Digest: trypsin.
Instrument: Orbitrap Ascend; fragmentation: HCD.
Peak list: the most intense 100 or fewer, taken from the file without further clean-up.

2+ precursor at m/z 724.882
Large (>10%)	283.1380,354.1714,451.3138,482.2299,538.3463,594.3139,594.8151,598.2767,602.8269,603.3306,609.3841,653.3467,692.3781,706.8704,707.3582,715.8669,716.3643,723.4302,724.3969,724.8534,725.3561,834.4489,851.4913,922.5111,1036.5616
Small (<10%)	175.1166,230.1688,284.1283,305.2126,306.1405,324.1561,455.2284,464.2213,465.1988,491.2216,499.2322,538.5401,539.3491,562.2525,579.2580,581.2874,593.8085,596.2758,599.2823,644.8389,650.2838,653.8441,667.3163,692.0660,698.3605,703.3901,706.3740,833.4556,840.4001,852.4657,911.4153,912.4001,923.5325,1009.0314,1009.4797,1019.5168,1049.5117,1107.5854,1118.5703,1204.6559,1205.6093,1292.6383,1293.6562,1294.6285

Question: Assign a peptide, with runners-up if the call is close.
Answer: (ac)-TTPANAQNASK(tmtpro) - 0.99

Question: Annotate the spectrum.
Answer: 451.3138 y1 +K(tmtpro); 538.3463 y2 +S; 609.3841 y3 +A; 851.4913 y5 +QN; 922.5111 y6 +A; 1036.5616 y7 +N; 1107.5854 y8 +A; 1204.6559 y9 +P; 602.8269 y9^2; 653.3467 y10^2 +T; 598.2767 b6; 911.4153 b9 +QNA; 833.4556 y5-H2O; 834.4489 y5-NH3; 1019.5168 y7-NH3; 594.3139 y9-NH3^2; 644.8389 y10-NH3^2; 324.1561 b3-H2O; 715.8669 precursor-H2O^2; 283.1380 internal-PAN; 354.1714 internal-PANA; 482.2299 internal-PANAQ; 596.2758 internal-PANAQN; 305.2126 cleaved tag; 539.3491 y2 iso1; 594.8151 y9-NH3^2 iso1; 599.2823 b6 iso1; 603.3306 y9^2 iso1; 653.8441 y10^2 iso1; 716.3643 precursor-H2O^2 iso1

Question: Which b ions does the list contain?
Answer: b6 and b9.